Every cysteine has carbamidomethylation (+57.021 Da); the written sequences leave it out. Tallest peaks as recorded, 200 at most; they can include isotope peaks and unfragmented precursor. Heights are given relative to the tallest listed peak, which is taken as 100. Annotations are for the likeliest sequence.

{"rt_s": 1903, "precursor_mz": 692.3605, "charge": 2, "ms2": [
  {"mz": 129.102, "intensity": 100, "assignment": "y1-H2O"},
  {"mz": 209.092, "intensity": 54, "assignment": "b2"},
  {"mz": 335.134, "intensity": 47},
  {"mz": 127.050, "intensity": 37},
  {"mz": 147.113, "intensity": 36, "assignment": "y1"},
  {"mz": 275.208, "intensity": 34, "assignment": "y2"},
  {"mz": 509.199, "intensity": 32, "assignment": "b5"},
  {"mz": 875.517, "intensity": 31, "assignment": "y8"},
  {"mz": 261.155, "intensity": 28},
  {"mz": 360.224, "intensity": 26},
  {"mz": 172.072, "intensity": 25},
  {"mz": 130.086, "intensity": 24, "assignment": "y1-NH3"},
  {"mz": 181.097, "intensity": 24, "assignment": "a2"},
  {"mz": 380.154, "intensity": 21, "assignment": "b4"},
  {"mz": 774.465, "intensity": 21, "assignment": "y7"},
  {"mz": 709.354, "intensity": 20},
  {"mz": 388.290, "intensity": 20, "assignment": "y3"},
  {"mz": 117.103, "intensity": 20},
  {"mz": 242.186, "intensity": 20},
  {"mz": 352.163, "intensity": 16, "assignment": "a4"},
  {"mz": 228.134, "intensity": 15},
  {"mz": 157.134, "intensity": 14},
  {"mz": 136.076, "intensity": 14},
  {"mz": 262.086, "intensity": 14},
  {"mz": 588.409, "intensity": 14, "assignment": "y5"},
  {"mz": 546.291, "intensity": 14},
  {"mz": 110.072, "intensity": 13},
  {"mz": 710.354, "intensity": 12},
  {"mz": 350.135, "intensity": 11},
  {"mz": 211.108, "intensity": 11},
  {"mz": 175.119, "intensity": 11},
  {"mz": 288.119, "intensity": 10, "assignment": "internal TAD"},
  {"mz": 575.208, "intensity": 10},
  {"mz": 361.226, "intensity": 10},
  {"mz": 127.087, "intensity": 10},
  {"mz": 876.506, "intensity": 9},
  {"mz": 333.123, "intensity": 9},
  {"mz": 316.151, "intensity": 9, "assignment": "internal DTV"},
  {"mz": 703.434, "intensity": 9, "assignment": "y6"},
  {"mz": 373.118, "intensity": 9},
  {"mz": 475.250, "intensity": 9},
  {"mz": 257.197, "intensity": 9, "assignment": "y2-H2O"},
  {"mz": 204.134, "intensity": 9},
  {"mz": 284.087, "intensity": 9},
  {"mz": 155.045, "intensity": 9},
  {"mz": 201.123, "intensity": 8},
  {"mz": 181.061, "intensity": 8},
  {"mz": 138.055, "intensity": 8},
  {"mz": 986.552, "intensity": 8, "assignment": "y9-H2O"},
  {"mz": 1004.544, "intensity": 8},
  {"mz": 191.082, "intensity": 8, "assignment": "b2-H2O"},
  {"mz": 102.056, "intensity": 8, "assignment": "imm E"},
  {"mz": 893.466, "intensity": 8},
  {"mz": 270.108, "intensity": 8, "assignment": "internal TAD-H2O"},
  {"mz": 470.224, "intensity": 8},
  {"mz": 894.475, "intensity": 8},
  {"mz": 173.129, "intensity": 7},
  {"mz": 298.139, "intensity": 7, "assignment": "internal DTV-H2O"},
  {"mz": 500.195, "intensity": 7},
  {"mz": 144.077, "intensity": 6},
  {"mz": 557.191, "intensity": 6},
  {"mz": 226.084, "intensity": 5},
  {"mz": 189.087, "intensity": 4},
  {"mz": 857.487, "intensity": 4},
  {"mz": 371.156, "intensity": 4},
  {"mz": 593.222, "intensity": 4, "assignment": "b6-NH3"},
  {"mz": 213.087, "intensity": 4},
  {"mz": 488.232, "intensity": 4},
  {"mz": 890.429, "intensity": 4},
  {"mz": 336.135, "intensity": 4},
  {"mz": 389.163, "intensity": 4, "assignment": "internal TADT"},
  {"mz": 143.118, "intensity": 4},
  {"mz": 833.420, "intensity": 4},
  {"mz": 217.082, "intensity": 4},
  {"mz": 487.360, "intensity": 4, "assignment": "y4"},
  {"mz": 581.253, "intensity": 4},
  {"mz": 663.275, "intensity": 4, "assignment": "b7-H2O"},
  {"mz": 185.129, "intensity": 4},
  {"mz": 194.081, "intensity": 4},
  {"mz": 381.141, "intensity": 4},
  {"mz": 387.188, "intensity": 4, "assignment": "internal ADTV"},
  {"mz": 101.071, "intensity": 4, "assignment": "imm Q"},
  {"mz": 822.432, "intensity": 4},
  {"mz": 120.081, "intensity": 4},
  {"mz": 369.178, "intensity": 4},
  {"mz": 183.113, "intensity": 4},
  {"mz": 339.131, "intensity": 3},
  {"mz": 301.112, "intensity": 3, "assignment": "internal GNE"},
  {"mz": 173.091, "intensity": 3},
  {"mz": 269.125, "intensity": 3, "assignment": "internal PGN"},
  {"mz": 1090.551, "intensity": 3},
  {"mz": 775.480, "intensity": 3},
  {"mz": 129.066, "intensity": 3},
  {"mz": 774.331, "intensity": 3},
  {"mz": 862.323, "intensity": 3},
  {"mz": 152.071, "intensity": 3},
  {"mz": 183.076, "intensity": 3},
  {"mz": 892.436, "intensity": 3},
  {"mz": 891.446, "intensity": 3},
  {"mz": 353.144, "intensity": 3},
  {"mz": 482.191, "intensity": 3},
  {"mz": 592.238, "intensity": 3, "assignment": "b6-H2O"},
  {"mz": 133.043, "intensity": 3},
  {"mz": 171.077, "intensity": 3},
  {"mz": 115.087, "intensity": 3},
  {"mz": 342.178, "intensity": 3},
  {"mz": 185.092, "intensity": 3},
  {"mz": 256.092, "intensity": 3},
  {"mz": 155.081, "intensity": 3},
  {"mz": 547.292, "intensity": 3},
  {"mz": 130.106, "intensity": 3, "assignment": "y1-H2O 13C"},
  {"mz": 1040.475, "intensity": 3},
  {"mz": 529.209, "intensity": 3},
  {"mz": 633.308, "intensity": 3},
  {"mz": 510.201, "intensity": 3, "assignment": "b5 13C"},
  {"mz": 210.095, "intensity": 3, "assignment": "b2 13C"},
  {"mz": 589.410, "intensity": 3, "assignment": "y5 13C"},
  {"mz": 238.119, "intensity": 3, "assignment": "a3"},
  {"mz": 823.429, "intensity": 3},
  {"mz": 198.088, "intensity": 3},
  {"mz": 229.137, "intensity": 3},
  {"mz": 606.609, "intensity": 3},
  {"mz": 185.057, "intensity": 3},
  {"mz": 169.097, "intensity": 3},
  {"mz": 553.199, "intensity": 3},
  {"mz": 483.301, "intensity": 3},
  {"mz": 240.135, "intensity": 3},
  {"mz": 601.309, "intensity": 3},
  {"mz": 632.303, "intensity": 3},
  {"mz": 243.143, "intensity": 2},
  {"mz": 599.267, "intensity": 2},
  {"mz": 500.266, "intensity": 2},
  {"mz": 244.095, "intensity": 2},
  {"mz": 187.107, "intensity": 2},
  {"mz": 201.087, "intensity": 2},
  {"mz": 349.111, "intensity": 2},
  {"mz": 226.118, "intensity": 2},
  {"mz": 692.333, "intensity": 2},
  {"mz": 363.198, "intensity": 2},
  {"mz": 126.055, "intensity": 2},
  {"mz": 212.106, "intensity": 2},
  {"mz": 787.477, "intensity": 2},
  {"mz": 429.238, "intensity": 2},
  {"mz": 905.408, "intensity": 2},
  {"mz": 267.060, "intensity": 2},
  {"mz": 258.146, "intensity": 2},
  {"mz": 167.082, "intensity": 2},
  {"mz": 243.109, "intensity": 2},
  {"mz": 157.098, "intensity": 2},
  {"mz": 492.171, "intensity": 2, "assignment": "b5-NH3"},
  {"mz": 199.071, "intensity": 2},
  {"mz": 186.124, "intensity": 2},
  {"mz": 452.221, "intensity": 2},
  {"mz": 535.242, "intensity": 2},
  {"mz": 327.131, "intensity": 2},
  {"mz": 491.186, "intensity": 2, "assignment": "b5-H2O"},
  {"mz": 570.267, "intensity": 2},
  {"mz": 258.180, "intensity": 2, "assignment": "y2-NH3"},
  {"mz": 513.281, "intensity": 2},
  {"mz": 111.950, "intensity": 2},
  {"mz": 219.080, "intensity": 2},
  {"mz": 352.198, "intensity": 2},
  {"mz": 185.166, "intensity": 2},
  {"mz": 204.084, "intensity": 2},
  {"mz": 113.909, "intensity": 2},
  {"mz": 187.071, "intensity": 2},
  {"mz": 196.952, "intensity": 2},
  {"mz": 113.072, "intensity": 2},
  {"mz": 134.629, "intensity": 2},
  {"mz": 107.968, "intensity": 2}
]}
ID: (pyro)-QPGNETADTVLKK
P(correct): 99%
Competing matches: -
Modifications: cyclisation to pyroglutamate on the N-terminus; Calculated monoisotopic mass: 1382.7042 Da; Precursor error: +1.7 ppm; Matched intensity: 41%; Cleavages seen: 10 of 12

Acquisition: Taxonomy: Homo sapiens. Experimental condition: strain: normal human dermal fibroblasts; material: cells; treatment: interleukin-1beta + dexamethasone; extract: cytoplasmic proteins; method: shotgun proteomics, Q Exactive. The proteins underwent trypsin digestion. Fragment ions were generated by HCD.